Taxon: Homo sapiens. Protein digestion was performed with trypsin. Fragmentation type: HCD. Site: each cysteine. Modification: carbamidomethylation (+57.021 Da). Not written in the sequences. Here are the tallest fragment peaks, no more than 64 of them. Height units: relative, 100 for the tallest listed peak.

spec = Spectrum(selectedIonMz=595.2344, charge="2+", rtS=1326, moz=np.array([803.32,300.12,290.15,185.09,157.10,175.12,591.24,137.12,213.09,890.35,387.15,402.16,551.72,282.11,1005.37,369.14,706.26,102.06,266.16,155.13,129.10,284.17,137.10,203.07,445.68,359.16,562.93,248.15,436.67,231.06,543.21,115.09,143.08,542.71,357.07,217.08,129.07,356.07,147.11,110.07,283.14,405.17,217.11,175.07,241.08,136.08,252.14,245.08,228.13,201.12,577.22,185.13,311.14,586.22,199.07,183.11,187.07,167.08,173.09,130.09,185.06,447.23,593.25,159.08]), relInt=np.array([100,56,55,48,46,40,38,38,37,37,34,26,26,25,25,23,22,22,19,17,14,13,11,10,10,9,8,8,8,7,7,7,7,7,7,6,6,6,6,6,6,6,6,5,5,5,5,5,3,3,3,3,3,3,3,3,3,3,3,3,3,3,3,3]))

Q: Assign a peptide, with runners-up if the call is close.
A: SPDSPDGEDDR
Certainty: very strong, 99%

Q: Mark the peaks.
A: immonium E at 102.06, a2 at 157.10, int(GE-CO) at 159.08, b2-H2O at 167.08, int(DS-CO) at 175.07, y1 at 175.12, int(DS-H2O) at 185.06, b2 at 185.09, int(GE) at 187.07, int(DS) at 203.07, int(PD) at 213.09, int(ED-CO) at 217.08, int(DD) at 231.06, int(ED) at 245.08, b3-H2O at 282.11, y2 at 290.15, b3 at 300.12, a4 at 359.16, b4-H2O at 369.14, b4 at 387.15, y7++ at 402.16, y3 at 405.17, y8-H2O++ at 436.67, y8++ at 445.68, y10-H2O++ at 542.71, y10-H2O++ 13C at 543.21, y10++ at 551.72, p-H2O++ at 586.22, y5 at 591.24, y6 at 706.26, y7 at 803.32, y8 at 890.35, y9 at 1005.37